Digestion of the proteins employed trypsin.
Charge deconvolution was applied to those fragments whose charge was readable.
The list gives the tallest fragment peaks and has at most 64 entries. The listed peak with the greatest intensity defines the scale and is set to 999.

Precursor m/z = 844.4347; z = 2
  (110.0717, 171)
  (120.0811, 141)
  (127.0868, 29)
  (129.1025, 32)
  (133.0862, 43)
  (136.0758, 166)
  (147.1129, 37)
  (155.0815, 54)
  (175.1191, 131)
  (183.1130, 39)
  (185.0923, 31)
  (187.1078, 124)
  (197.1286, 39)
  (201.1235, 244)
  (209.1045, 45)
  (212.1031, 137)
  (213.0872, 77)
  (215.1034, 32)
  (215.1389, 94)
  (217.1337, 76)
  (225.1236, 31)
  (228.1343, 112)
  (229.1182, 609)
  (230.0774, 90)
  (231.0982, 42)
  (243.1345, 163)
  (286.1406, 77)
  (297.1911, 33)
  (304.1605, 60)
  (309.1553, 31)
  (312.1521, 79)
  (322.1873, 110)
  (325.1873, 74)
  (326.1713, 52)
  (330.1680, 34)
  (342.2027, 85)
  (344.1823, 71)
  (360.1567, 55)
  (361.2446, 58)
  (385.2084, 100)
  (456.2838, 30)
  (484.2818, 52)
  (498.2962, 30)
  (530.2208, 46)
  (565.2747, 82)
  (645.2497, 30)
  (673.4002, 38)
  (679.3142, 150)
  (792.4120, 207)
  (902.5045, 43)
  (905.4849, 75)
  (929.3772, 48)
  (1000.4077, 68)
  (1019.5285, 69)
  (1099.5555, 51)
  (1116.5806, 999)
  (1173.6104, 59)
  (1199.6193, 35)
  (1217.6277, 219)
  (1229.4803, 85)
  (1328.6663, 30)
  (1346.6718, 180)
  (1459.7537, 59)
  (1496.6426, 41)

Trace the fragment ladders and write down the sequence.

The precursor sits at m/z 844.4347 with charge 2+, so the neutral mass is 1686.855 Da.

y ions in order from the C-terminus, measured from water plus a proton (19.018):
y1 175.1191: +156.1013 = R
y2 322.1873: +147.0682 = F
y ion 565.2747: +243.0874 = a gap that could be D + Q, or E + N, or G + W
y ion 679.3142: +114.0395 = N
y ion 905.4849: +226.1707 = maybe L/I + L/I
y ion 1019.5285: +114.0436 = N
y ion 1116.5806: +97.0521 = P
y ion 1217.6277: +101.0471 = T
y ion 1346.6718: +129.0441 = E
y ion 1459.7537: +113.0819 = L/I
How far from the last y ion to MH+? 228.11 = a gap that could be D + L/I, or E + V, or M + P

Beginning at a proton (1.007), read the b ions from the N-terminus:
b2 229.1182: +228.1109 = a gap that could be D + L/I, or E + V, or M + P
b3 342.2027: +113.0845 = L/I

Result: {228.1109}LETPN{226.1707}N{243.0874}FR, incomplete where a mass is shown. Mass does not tell L from I, so L stands for either.

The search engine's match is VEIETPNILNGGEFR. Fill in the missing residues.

VE accounts for the 228.1109 gap (calc. 228.111).
IL accounts for the 226.1707 gap (calc. 226.168).
GGE accounts for the 243.0874 gap (calc. 243.086).
Total: 1686.858 Da calculated, 1686.855 Da from the precursor.

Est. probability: 0.99
Peaks accounted for: y10 = 1116.5806 | b2 = 229.1182 | a2 = 201.1235 | y11 = 1217.6277 | y12 = 1346.6718 | int EI = 243.1345 | y6 = 679.3142 | Imm-F = 120.0811 | int PN = 212.1031 | y1 = 175.1191 | int NI = 228.1343 | y2 = 322.1873 | int EI-CO = 215.1389 | b3 = 342.2027 | y5 = 565.2747 | int ET-H2O = 213.0872 | y8 = 905.4849 | int PNI = 325.1873 | int IET = 344.1823 | y9 = 1019.5285 | y13 = 1459.7537 | int IET-H2O = 326.1713 | y10-NH3 = 1099.5555 | int ET = 231.0982 | y11-H2O = 1199.6193 | int EI-H2O = 225.1236 | y12-H2O = 1328.6663